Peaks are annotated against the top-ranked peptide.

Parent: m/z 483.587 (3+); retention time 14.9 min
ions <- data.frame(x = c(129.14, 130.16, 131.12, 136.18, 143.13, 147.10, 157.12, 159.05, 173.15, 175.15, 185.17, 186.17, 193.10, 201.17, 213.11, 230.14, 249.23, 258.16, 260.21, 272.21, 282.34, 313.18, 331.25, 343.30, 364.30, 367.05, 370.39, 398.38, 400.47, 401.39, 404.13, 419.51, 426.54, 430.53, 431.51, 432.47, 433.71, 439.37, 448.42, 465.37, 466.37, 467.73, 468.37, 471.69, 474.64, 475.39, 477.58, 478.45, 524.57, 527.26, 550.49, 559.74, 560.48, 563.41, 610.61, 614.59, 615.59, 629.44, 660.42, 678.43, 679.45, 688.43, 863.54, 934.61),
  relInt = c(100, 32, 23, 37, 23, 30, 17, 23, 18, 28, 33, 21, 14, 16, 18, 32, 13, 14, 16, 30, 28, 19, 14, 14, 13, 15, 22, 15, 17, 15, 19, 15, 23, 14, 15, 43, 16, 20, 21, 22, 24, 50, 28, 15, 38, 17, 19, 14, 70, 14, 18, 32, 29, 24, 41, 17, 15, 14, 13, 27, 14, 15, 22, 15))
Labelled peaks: y9++ 524.57 | y8++ 467.73 | y7++ 432.47 | y11++ 610.61 | imm. Y 136.18 | b2 230.14 | y10++ 559.74 | y2 272.21 | y1 175.15 | y4++ 282.34 | y5 678.43 | y4 563.41 | y7 863.54 | y6++ 404.13 | b3-H2O or b7-H2O++ 313.18 | b2-NH3 213.11 | y1-H2O 157.12 | y8 934.61 | b3 331.25 | y5 isotope 679.45 | y5-H2O 660.42
Candidate peptides:
1. DNTALAGKDYKPR | confident, 99%
Backbone bonds with an ion: 10 of 12; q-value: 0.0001; Protein: Calx-beta domain-containing protein (A0A913YH66); Protein's organism: Exaiptasia diaphana; Precursor neutral mass: 1447.739 Da

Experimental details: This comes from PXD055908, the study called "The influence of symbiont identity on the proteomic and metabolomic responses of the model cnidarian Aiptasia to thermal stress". This one is from Exaiptasia diaphana. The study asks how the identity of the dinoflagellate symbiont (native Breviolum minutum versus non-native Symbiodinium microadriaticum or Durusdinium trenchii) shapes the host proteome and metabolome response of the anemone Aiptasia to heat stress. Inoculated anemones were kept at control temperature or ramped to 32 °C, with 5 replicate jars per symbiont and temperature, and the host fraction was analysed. Sample conditions: material: host tissue fraction (symbionts removed). Digestion protease: trypsin. Fragmentation was carried out by HCD, with Orbitrap Fusion Lumos as the instrument. MS2 resolution: low (0.5 m/z tolerance).